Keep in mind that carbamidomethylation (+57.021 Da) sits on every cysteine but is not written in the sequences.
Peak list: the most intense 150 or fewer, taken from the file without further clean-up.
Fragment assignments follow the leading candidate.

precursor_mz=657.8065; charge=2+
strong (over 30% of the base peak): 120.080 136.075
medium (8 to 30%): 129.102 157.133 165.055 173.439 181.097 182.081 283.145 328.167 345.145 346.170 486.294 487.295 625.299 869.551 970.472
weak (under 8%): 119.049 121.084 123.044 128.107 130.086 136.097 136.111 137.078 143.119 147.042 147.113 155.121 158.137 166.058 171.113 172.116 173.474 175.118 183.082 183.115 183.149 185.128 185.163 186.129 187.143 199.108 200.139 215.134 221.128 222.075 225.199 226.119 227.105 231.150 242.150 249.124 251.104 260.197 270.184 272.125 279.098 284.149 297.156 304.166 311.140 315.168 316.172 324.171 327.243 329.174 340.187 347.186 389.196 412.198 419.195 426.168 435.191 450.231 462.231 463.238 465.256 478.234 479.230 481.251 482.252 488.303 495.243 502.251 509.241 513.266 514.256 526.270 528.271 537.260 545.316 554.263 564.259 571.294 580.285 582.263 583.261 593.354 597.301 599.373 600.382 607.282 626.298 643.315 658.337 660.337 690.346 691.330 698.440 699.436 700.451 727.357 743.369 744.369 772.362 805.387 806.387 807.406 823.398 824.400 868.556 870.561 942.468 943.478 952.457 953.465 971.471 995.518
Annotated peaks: 120.080 immonium F, 121.084 immonium F 13C, 136.075 immonium Y, 137.078 immonium Y 13C, 171.113 internal PT-CO, 181.097 internal PT-H2O, 182.081 y1, 183.082 y1 13C, 183.115 b2-NH3, 199.108 internal PT, 200.139 b2, 221.128 internal TF-CO, 249.124 internal TF, 251.104 internal DY-CO, 279.098 internal DY, 283.145 internal YF-CO, 284.149 internal YF-CO 13C, 297.156 b3-H2O, 311.140 internal YF, 315.168 b3, 316.172 b3 13C, 345.145 y2, 412.198 b7++, 426.168 internal DYF, 478.234 b4, 509.241 internal YFPT, 554.263 internal KDYF, 597.301 a5, 607.282 b5-H2O, 625.299 b5, 626.298 b5 13C, 805.387 b7-H2O, 806.387 b7-H2O 13C, 823.398 b7, 824.400 b7 13C, 942.468 a8, 943.478 a8 13C, 952.457 b8-H2O, 953.465 b8-H2O 13C, 970.472 b8, 971.471 b8 13C
Putative peptide: AKDYFPTFYY, almost certain, 99%
PTMs: none
Chemical formula: C67H83N11O17
Monoisotopic mass: 1313.5968 Da
Bond coverage: 7 of 9
Residues whose order the peaks leave open: A1-K2, P6-T7

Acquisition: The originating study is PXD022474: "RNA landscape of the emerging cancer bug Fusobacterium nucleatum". In terms of species, the sample is from Fusobacterium nucleatum subsp. nucleatum ATCC 23726. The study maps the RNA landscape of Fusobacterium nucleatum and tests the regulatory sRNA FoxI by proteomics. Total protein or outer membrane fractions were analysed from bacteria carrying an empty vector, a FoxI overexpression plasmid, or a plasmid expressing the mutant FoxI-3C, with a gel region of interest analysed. Sample conditions: strain: ATCC 23726. Proteins were proteolysed with trypsin. Tandem mass spectra were obtained on Orbitrap Fusion by means of HCD fragmentation.